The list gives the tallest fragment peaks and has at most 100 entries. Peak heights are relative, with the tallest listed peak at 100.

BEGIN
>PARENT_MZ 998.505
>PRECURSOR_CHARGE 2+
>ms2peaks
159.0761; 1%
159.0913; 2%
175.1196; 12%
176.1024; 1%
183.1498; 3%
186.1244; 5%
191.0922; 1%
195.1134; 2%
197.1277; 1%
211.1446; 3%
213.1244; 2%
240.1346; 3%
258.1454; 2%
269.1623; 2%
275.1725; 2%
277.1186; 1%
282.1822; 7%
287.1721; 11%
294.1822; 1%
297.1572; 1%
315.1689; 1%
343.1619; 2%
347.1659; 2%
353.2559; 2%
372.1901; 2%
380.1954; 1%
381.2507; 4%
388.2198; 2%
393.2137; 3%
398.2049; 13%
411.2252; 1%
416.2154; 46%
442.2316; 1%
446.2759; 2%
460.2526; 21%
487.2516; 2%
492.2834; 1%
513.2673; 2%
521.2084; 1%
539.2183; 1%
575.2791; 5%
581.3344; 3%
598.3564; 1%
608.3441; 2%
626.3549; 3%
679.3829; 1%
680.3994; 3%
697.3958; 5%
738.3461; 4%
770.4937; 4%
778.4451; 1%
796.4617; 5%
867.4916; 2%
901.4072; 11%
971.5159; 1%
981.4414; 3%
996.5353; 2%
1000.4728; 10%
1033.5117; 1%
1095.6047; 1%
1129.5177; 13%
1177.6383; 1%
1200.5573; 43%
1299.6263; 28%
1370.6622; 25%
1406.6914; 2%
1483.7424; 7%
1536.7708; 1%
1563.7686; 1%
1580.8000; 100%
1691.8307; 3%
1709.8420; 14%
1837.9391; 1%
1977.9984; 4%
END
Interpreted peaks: 175.12: y1 +R | 347.17: y3 +GD | 460.25: y4 +L | 575.28: y5 +D | 738.35: y6 +Y | 901.41: y7 +Y | 1000.47: y8 +V | 1129.52: y9 +E | 1200.56: y10 +A | 1299.63: y11 +V | 1370.66: y12 +A | 1483.74: y13 +L | 1580.80: y14 +P | 1709.84: y15 +E | 1837.94: y16 +K | 159.08: b2 +TG | 287.17: b3 +K | 416.22: b4 +E | 513.27: b5 +P | 626.35: b6 +L | 697.40: b7 +A | 796.46: b8 +V | 867.49: b9 +A | 996.54: b10 +E | 1095.60: b11 +V | 1536.77: b14 +YYD | 1563.77: y14-NH3 | 1691.83: y15-H2O | 269.16: b3-H2O | 398.20: b4-H2O | 608.34: b6-H2O | 679.38: b7-H2O | 778.45: b8-H2O | 388.22: a4 | 598.36: a6 | 183.15: PL-CO internal | 186.12: GK internal | 211.14: PL internal | 240.13: KE-H2O internal | 258.15: KE internal | 282.18: PLA internal | 297.16: GKE-H2O internal | 315.17: GKE internal | 381.25: PLAV internal | 411.23: EPLA internal | 581.33: PLAVAE internal
Best candidate: TGKEPLAVAEVYYDLGDR
Probability correct: 99%
Also possible: none in contention
Modified residues: none
Calculated mass: 1994.9949 Da
Share of listed intensity explained: 89%
Bond coverage: 15 of 17
Source protein: NAD-specific glutamate dehydrogenase (gdhB2, A0ABY3Z564)
Organism: Streptomyces rimosus
Residues whose order the peaks leave open: T1-G2, G16-D17

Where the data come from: The sample originates from Streptomyces rimosus subsp. rimosus. Conditions of this sample: material: cells. The digesting enzyme was trypsin. Spectra from Q Exactive HF. Peaks come from MaxQuant's processed lists, in which most multiply charged fragments are given as 1+.